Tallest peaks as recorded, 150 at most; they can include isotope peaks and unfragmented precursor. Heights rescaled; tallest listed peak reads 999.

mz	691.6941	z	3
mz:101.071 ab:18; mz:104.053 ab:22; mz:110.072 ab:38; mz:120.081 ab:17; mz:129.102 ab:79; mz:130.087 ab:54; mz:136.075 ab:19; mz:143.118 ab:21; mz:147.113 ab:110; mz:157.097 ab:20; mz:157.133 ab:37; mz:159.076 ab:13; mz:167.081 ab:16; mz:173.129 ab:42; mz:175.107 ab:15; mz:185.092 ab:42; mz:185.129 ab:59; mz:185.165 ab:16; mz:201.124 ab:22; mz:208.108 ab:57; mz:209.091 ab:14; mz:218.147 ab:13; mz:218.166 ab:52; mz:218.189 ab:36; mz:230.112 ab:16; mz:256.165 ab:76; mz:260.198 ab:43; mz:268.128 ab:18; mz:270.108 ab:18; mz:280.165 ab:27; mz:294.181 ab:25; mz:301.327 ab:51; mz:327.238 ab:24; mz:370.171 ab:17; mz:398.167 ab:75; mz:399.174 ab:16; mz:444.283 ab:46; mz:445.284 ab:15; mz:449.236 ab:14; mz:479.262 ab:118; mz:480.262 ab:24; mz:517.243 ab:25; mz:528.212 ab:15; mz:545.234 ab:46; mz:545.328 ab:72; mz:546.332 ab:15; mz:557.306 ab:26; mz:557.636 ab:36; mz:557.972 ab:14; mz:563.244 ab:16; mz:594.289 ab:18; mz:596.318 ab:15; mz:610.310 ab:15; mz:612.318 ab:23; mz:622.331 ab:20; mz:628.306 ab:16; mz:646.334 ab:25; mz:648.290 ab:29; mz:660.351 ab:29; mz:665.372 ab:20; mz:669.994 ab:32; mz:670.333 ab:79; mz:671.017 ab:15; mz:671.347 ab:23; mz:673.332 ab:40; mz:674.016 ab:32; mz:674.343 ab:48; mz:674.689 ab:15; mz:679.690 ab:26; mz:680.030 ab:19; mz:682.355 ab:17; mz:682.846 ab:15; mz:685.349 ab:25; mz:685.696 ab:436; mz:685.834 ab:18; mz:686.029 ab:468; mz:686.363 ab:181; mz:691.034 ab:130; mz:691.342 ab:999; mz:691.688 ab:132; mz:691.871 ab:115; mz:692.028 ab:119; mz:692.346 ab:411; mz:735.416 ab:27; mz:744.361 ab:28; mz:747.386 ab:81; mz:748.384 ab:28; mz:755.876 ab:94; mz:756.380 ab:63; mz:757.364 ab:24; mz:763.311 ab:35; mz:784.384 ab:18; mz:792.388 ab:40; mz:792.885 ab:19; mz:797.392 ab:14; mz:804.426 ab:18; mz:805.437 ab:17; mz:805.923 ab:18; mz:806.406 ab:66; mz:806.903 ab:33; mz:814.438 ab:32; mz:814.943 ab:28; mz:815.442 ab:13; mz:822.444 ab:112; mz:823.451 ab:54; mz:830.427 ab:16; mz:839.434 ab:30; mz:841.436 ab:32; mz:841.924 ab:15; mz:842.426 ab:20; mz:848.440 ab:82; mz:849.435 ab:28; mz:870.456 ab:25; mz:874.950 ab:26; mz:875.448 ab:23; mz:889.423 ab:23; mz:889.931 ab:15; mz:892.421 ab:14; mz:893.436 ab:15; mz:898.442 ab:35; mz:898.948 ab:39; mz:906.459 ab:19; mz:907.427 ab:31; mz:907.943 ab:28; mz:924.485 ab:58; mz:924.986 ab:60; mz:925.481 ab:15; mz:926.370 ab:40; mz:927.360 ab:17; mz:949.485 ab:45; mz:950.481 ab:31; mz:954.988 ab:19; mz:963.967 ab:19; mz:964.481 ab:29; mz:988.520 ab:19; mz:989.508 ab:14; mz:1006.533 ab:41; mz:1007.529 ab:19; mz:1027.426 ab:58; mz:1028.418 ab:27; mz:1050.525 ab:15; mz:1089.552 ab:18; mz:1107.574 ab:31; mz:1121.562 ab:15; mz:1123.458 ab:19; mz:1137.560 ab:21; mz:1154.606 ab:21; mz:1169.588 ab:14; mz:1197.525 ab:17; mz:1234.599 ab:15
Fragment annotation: y1 147.113, y2 260.198, y4 444.283, y5 545.328, y6 660.351, y7 747.386, y8 848.440, y9 949.485, y10 1050.525, y11 1137.560, y12 1234.599, y16 2+ 839.434, y17 2+ 874.950, y18 2+ 924.485, y1-H2O 129.102, y1-NH3 130.087, y8-H2O 830.427, y19-NH3 2+ 964.481, b2-H2O 208.108, b2-NH3 209.091, b6-NH3 622.331, b7-NH3 735.416, b8-NH3 822.444, b10-NH3 1006.533, b11-NH3 1107.574, b15-H2O 2+ 755.876, b16-H2O 2+ 806.406, b18-H2O 2+ 898.442, b19-H2O 2+ 954.988, a1 101.071, precursor-H2O 3+ 685.696, int(SP-CO) 157.097, int(AS) 159.076, int(SP-H2O) 167.081, int(LS-CO) 173.129, int(SP) 185.092, int(LS) 201.124, y4 iso1 445.284, y5 iso1 546.332, precursor-H2O 3+ iso1 686.029, precursor-H2O 3+ iso2 686.363, y7 iso1 748.384, b15-H2O 2+ iso1 756.380, b16-H2O 2+ iso1 806.903, b8-NH3 iso1 823.451, y17 2+ iso1 875.448, b18-H2O 2+ iso1 898.948, y18 2+ iso1 924.986, y18 2+ iso2 925.481, y9 iso1 950.481, b10-NH3 iso1 1007.529
Interpretation: QPVASRLSPSTTTSDTPSLK (prob. 90%)
Modifications: none | Mass error: -7.0 ppm | Share of listed intensity explained: 41% | Bonds covered: 14 of 19 | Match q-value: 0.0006 | Species: Mus musculus | Observed mass: 2072.060 Da | Order taken from the database: Q1-P2, S5-S8, P17-S18

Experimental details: Sample organism: Mus musculus. Experimental condition: strain: C57BL/10J; extract: SDS lysate, MED FASP LysC and trypsin digest. Proteins were proteolysed with trypsin. Acquisition: HCD on Q Exactive HF.